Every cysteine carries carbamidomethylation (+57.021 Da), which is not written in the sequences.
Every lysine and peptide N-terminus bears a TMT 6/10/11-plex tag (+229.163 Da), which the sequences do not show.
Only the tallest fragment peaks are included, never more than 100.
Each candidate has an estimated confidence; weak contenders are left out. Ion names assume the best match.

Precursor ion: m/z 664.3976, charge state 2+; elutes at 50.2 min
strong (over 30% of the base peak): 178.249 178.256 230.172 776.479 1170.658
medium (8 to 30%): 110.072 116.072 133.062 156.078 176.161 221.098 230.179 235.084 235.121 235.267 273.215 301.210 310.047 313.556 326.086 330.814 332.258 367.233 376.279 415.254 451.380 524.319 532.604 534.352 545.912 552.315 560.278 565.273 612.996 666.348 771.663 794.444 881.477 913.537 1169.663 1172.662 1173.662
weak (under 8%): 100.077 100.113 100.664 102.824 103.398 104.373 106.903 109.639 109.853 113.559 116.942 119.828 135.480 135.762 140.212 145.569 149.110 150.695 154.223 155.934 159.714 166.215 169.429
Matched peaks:
110.07: imm(H)
230.17: intact tag
273.22: a_1
301.21: b_1
376.28: y_1
415.25: b_2
524.32: a_3
534.35: y_3
552.32: b_3
776.48: y_5
794.44: b_5
881.48: b_6
913.54: y_6
Top hit: ANHLESAK (0.99)
Precursor mass error: +10.9 ppm | Intensity explained: 32% | Backbone bonds with an ion: 6 of 7 | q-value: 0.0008 | Neutral mass: 1326.781 Da | Stretches of unproven order: L4-E5

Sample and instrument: The specimen is from Desulfitobacterium hafniense DCB-2. The sample: strain: DCB-2; material: cells; extract: OFF-Gel peptide fraction; fraction: 09. Protein cleavage by trypsin. Spectra were recorded on Orbitrap Fusion Lumos using HCD fragmentation.